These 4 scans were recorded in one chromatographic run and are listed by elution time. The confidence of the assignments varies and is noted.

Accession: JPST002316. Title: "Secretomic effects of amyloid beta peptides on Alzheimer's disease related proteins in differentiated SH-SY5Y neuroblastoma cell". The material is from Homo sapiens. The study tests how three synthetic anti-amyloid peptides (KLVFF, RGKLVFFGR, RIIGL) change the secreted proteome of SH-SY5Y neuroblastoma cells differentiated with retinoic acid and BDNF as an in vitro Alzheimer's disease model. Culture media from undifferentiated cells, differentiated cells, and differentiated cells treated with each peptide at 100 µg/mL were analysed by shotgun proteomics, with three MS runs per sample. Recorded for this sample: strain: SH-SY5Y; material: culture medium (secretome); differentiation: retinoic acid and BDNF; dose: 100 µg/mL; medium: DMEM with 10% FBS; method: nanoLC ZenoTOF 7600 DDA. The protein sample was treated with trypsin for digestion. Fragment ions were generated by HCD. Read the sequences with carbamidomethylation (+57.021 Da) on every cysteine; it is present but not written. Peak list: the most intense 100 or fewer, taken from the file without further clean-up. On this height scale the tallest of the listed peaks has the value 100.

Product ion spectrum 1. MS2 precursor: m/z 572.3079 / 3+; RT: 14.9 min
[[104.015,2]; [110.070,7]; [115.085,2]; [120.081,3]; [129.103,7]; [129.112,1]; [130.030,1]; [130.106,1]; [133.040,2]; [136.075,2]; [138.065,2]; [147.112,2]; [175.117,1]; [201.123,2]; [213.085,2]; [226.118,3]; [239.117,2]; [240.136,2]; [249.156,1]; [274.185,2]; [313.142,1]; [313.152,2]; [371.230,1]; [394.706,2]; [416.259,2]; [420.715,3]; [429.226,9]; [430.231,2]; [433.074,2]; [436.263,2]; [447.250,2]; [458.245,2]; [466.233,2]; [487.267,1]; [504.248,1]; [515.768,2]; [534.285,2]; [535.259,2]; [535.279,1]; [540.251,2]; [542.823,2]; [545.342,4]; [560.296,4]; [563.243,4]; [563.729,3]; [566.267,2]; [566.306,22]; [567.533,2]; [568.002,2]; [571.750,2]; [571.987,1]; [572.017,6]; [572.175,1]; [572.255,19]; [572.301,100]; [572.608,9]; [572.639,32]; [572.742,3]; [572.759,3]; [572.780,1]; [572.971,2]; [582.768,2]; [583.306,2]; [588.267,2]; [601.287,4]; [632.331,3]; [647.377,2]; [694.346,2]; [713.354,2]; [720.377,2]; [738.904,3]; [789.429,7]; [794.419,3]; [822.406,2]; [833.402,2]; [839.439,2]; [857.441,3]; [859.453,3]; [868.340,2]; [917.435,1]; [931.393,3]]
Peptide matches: no peptide assigned

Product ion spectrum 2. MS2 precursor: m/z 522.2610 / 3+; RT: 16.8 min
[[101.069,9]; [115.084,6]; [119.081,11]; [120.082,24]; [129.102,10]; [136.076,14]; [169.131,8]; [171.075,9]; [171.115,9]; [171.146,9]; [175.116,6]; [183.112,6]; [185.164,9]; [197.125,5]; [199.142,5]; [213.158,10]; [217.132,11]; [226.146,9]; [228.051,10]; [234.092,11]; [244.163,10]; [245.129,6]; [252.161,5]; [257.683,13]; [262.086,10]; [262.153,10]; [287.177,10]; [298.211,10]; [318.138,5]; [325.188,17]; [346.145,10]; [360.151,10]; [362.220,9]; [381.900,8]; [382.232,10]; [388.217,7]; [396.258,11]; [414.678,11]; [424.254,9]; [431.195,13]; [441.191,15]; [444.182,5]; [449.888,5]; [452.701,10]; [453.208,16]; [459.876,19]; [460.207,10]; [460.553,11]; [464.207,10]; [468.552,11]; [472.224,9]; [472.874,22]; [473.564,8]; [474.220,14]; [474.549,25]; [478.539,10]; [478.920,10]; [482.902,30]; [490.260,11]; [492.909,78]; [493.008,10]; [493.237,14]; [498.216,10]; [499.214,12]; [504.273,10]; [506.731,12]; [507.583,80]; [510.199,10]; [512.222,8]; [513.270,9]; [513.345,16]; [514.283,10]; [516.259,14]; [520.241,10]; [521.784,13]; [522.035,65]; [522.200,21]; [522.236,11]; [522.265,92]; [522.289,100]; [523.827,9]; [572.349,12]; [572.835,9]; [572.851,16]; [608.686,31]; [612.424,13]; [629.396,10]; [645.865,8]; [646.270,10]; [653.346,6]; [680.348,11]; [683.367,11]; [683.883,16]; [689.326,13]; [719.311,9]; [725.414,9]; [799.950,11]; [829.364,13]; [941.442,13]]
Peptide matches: unknown

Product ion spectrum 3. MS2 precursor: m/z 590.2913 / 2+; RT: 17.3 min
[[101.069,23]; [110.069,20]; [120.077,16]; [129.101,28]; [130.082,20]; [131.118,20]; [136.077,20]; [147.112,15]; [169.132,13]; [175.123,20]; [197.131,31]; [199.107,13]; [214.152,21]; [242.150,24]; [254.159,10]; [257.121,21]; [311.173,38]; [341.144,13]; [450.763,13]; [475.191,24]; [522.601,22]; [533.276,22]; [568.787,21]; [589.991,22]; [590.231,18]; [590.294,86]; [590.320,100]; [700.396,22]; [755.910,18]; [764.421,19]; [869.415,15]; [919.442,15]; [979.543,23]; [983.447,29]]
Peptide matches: none found

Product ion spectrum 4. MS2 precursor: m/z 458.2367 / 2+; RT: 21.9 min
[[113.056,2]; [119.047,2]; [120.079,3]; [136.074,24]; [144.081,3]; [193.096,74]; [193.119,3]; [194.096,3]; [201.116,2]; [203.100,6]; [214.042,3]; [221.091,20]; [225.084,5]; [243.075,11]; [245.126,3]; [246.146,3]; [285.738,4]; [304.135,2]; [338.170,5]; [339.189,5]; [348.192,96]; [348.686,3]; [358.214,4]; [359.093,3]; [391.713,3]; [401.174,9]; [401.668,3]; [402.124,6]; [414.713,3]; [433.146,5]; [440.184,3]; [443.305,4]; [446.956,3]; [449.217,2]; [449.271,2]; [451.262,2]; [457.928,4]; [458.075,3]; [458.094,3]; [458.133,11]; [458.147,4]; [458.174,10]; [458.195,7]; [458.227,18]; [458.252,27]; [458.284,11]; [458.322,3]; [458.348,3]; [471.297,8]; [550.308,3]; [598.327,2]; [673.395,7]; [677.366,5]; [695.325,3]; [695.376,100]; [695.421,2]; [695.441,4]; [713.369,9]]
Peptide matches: unassigned